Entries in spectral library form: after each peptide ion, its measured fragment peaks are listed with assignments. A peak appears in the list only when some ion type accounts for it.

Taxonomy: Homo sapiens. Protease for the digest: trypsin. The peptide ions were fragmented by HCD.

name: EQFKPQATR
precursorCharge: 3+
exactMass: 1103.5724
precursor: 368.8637
mz_array: [120.0812, 175.1193, 240.0971, 276.1691, 278.1479, 286.6594, 347.2034, 350.7074, 424.2418, 457.2500, 458.2351, 475.2608, 479.2612, 479.7596, 572.3125]
intensity_array: [14, 4, 13, 17, 16, 36, 18, 25, 12, 3, 15, 6, 3, 21, 100]
assignment: ["Imm-F", "y1", "b2-H2O", "y2", "y5-NH3 2+", "y5 2+", "y3", "y6 2+", "y7 2+", "y4-H2O", "y4-NH3", "y4", "y8-H2O 2+", "y8-NH3 2+", "y5"]
Conf.: 0.99